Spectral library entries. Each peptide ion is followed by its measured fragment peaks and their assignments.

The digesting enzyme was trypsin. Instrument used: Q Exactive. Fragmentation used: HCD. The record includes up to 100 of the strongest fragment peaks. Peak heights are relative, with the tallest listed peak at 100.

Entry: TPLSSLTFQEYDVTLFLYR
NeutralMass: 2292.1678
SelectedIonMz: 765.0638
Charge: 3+
mass_to_charge: [175.119, 187.144, 203.422, 211.285, 215.139, 276.134, 331.167, 338.183, 370.949, 451.263, 485.273, 526.264, 563.317, 581.318, 595.962, 598.335, 661.440, 682.376, 711.420, 812.465, 878.434, 911.539, 975.508, 1003.585, 1026.553, 1081.114, 1104.553, 1189.621, 1586.657]
rel_int: [22, 21, 15, 14, 28, 20, 25, 18, 19, 30, 21, 29, 23, 19, 18, 100, 22, 38, 41, 78, 24, 42, 26, 77, 54, 28, 36, 37, 26]
ion: ["y1", "LT-CO internal", null, null, "LT internal", "FQ internal", null, "y2", null, "y3", null, null, null, null, null, "y4", null, "b7-H2O", "y5", "y6", null, "y7", "b9", null, "y8", null, "b10", "y9", null]
Estimated probability: 98%

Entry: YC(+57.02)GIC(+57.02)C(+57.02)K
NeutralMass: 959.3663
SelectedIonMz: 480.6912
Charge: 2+
mass_to_charge: [70.065, 72.081, 84.081, 86.096, 110.070, 129.102, 133.043, 136.076, 147.112, 167.055, 181.097, 203.032, 227.041, 231.026, 241.093, 241.692, 297.101, 301.060, 307.144, 371.120, 373.118, 386.421, 445.690, 453.203, 459.953, 467.173, 520.481, 637.278, 640.405, 720.228]
rel_int: [13, 10, 11, 20, 6, 11, 7, 100, 12, 7, 52, 10, 6, 8, 11, 6, 9, 7, 13, 7, 7, 6, 6, 9, 6, 21, 5, 25, 8, 7]
ion: [null, null, "imm. K-NH3", "imm. L/I", null, "y1-H2O", "imm. C(cam)", "imm. Y", "y1", null, null, null, null, null, null, null, null, null, "y2", null, null, null, null, null, null, "y3", null, "y5", null, null]
Estimated probability: 98%

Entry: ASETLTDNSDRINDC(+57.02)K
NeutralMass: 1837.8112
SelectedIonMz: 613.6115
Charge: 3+
mass_to_charge: [129.102, 130.050, 130.086, 130.812, 131.082, 131.211, 131.561, 138.124, 140.070, 141.066, 147.113, 159.076, 166.853, 169.133, 171.077, 175.204, 185.092, 187.144, 189.087, 199.072, 213.087, 215.139, 216.134, 217.082, 231.098, 241.092, 242.113, 270.109, 280.165, 282.108, 287.007, 288.119, 289.134, 290.116, 300.118, 307.109, 307.143, 355.070, 356.071, 357.068, 371.157, 389.168, 409.210, 420.258, 421.990, 422.169, 436.190, 439.217, 441.484, 461.737, 536.214, 537.206, 543.159, 543.241, 561.258, 567.557, 618.764, 623.774, 660.288, 660.779, 669.291, 717.321, 725.834, 726.331, 759.057, 763.996, 767.351, 776.354, 782.027, 805.394, 815.365, 816.357, 831.872, 840.880, 875.383, 884.899, 920.434, 930.394, 1007.464, 1031.439, 1121.496, 1144.535, 1145.522, 1236.524, 1245.577, 1337.579, 1374.599]
rel_int: [12, 3, 6, 2, 19, 3, 3, 2, 3, 14, 11, 22, 3, 4, 5, 3, 7, 24, 11, 12, 13, 10, 4, 10, 8, 5, 4, 25, 5, 4, 5, 5, 7, 7, 12, 7, 100, 5, 12, 19, 15, 7, 4, 4, 4, 8, 4, 4, 4, 4, 18, 4, 4, 4, 22, 4, 21, 6, 8, 9, 74, 7, 29, 30, 5, 5, 8, 32, 5, 14, 12, 6, 8, 18, 7, 6, 6, 11, 6, 37, 10, 11, 8, 12, 16, 16, 8]
ion: ["y1-H2O", null, "y1-NH3", null, "a2", null, null, null, null, "b2-H2O", "y1", "b2", null, null, null, null, null, "TL-CO internal", "SE-CO internal", "SE-H2O internal", "ET-H2O internal", "TL internal", null, "SE internal", "ET internal", null, null, "b3-H2O", null, null, null, "b3", "y2-H2O", "y2-NH3", null, null, "y2", null, null, null, "b4-H2O", "b4", null, null, null, "y3", null, null, null, null, "y4", null, null, null, "y9^2+", null, "y10^2+", null, "y11-H2O^2+", "y11-NH3^2+", "y11^2+", "y12-NH3^2+", "y12^2+", "y12^2+ 13C", null, null, "y13-H2O^2+", "y13^2+", null, "y6", null, null, "y14-H2O^2+", "y14^2+", "y15-H2O^2+", null, "y7", null, "y8", null, "y9", null, null, "y10", null, "y11", null]
Estimated probability: 99%